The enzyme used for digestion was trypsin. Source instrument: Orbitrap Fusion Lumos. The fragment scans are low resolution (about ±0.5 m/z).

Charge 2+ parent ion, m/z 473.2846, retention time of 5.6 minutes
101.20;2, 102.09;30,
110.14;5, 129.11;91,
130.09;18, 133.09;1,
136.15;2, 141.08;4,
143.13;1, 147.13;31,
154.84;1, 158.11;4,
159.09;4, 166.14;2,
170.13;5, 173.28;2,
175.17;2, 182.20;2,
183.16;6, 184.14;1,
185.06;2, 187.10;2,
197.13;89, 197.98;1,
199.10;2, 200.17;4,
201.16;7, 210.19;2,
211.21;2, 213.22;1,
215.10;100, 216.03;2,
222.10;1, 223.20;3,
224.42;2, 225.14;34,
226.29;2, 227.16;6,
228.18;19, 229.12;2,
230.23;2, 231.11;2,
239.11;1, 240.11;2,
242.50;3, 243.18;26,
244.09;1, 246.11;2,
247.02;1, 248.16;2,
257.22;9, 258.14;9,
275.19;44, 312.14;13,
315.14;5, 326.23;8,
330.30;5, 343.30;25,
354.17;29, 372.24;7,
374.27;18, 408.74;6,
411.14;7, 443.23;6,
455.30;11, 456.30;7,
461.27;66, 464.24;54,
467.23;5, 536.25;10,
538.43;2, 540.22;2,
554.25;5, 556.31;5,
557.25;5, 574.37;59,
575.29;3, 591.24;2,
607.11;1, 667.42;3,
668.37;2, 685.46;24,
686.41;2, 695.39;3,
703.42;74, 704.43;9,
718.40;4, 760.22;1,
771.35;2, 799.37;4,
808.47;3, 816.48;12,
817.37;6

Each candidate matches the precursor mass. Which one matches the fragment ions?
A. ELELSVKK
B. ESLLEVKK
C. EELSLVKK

ELELSVKK, candidate A.

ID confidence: confident, 99%
Labelled peaks: a1 = 102.09, y1-H2O = 129.11, y1 = 147.13, a2 = 215.10, b2-H2O = 225.14, y4(2+) = 231.11, b2 = 243.18, y2-H2O = 257.22, y2 = 275.19, y6-H2O(2+) = 343.30, b3-H2O = 354.17, b3 = 372.24, y3 = 374.27, y7(2+) = 408.74, y4-H2O = 443.23, y4 = 461.27, p-H2O(2+) = 464.24, b4-H2O = 467.23, b5-H2O = 554.25, y5-H2O = 556.31, y5 = 574.37, y5 isotope = 575.29, y6-H2O = 685.46, y6 = 703.42, y6 isotope = 704.43, b7 = 799.37, y7 = 816.48, y7 isotope = 817.37